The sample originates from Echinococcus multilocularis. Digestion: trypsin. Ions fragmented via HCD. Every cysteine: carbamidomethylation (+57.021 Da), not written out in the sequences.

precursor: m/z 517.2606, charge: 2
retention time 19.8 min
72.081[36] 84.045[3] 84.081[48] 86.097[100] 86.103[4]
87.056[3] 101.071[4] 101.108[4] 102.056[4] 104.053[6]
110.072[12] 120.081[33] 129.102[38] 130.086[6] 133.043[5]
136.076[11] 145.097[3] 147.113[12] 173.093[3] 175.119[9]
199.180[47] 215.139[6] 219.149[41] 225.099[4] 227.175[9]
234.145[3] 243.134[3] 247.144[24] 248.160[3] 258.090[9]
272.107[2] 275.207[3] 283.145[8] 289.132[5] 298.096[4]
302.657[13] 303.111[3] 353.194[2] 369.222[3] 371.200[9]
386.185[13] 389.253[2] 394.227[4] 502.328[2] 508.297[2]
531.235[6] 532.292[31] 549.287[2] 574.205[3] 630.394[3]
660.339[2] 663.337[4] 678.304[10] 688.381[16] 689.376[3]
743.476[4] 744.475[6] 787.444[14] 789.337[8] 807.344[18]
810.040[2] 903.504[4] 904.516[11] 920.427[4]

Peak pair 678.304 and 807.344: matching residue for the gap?
Gap: 129.040 | Match: glutamate (E) | Residue mass: 129.043

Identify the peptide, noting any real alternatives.
LIEFCHSK
Probability correct: 0.99
Runners-up: nothing close

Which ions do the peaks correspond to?
| m/z | ion |
|---|---|
| 84.045 | Imm-E-H2O |
| 84.081 | Imm-K-NH3 |
| 86.097 | Imm-L/I |
| 101.108 | Imm-K |
| 102.056 | Imm-E |
| 110.072 | Imm-H |
| 120.081 | Imm-F |
| 129.102 | y1-H2O |
| 130.086 | y1-NH3 |
| 133.043 | Imm-C(cam) |
| 147.113 | y1 |
| 199.180 | a2 |
| 227.175 | b2 |
| 234.145 | y2 |
| 353.194 | y3-H2O |
| 371.200 | y3 |
| 531.235 | y4 |
| 574.205 | int EFCH |
| 678.304 | y5 |
| 789.337 | y6-H2O |
| 807.344 | y6 |
| 920.427 | y7 |

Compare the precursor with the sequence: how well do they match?
The error is +0.4 ppm relative to the theoretical m/z of 517.2604.